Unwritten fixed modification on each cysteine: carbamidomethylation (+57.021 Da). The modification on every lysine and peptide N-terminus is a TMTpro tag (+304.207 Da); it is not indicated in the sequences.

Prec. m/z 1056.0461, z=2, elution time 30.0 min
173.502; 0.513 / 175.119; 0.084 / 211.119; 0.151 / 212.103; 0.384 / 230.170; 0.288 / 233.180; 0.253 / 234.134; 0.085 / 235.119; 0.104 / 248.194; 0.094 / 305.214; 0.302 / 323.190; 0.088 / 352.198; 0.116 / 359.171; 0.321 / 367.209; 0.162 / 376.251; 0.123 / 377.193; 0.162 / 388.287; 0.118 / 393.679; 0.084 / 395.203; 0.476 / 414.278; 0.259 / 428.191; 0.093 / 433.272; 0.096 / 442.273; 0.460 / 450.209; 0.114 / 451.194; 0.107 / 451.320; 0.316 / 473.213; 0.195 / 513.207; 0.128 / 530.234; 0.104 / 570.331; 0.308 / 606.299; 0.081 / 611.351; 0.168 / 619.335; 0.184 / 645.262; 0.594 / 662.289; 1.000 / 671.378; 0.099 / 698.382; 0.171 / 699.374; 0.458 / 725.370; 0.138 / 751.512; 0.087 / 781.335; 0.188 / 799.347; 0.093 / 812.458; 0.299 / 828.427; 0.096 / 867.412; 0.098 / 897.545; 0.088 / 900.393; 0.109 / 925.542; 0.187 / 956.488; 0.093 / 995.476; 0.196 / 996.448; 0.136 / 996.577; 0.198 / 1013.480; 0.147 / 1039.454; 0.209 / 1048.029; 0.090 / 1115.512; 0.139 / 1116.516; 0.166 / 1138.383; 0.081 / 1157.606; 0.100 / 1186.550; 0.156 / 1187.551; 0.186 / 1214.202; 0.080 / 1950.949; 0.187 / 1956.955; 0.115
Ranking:
#1 HQELLACQESCK [firm]
Molecular formula: C76[13C]14H149N21[15N]4O28S2; Error: -0.9 ppm; Matched intensity: 32%; Bonds covered: 9 of 11; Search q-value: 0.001; Precursor neutral mass: 2110.078 Da
Ions assigned: tag ion (305.21); a1+ (414.28); b1+ (442.27); y1+ (451.32); b2+ (570.33); y2+ (611.35); a3+ (671.38); y3+ (698.38); b3+ (699.37); b4+ (812.46); a5+ (897.55); b5+ (925.54); b6+ (996.58); y6+ (1115.51); y6+ M+1 (1116.52); y7+ (1186.55); y7+ M+1 (1187.55)

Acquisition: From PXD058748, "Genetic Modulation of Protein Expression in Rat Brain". Sampled organism(s): Rattus norvegicus. Recorded for this sample: material: whole brain. Digest: trypsin. Instrument: Orbitrap Fusion, HCD.